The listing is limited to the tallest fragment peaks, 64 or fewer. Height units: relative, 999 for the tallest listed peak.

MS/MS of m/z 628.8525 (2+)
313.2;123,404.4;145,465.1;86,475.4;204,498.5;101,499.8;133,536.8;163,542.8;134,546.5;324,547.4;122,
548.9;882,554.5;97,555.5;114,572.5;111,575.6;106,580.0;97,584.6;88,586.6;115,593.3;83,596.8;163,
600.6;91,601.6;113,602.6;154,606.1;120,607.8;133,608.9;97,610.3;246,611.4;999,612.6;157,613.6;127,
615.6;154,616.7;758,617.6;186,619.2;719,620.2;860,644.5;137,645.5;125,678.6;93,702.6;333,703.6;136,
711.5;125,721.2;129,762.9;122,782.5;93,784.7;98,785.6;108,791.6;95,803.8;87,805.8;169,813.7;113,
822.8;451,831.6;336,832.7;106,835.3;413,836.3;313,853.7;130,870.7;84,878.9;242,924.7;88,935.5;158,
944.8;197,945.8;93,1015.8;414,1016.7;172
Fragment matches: b3 (313.2) | y4 (404.4) | y5 (475.4) | y6 (546.5) | y6 isotope (547.4) | b5 (555.5) | y12^2+ (572.5) | precursor-H2O^2+ (620.2) | y8 (702.6) | y8 isotope (703.6) | b7 (711.5) | y9 (831.6) | y9 isotope (832.7) | b9 (853.7) | b10 (924.7) | y10 (944.8) | y10 isotope (945.8) | y11 (1015.8) | y11 isotope (1016.7)
Potential peptides: {"LQALEGVAAASAR": 0.99}
Formula: C53H93N17O18 | Calculated mass: 1255.6884 Da | Precursor mass error: +1.6 ppm | Share of listed intensity explained: 31% | Backbone bonds with an ion: 9 of 12 | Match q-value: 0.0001 | Measured neutral mass: 1255.690 Da

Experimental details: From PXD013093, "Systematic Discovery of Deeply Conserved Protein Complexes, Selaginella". Biological source: Selaginella moellendorffii. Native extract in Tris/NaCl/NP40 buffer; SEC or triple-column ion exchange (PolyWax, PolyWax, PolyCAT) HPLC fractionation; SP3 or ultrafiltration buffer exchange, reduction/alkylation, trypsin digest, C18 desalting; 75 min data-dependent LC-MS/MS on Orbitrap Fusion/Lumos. The sample: run type: fraction series; material: green tissue; extract: native protein extract, size exclusion chromatography; fraction: SEC fraction 26. The proteins were cleaved with trypsin. Acquisition instrument: Orbitrap Fusion Lumos. MS2 resolution: low (0.5 m/z tolerance).